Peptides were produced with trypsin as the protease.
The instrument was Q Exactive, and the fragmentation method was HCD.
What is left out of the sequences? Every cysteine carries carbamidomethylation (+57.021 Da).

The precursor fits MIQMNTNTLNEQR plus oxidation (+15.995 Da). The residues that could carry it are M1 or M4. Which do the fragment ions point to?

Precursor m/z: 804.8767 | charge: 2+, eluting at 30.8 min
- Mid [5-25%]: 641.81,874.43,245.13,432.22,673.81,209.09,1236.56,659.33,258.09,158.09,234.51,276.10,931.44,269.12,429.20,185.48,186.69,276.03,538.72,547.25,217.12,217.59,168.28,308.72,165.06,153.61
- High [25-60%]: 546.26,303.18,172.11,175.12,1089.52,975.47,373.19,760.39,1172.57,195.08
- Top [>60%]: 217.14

The signal assigned to b2 at 245.13, b3 at 373.19 and y10 at 1236.56 is compatible with M4 and not with M1. M4 bears the modification, and the peptide is MIQM[Oxidation]NTNTLNEQR.

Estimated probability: 99%
Peak identities: 175.12 [y1]; 303.18 [y2]; 432.22 [y3]; 546.26 [y4]; 760.39 [y6]; 874.43 [y7]; 975.47 [y8]; 1089.52 [y9]; 1236.56 [y10]; 245.13 [b2]; 373.19 [b3]; 158.09 [y1-NH3]; 429.20 [y7-NH3++]; 673.81 [y11-H2O++]; 217.14 [a2]; 276.10 [int QM[Oxidation]]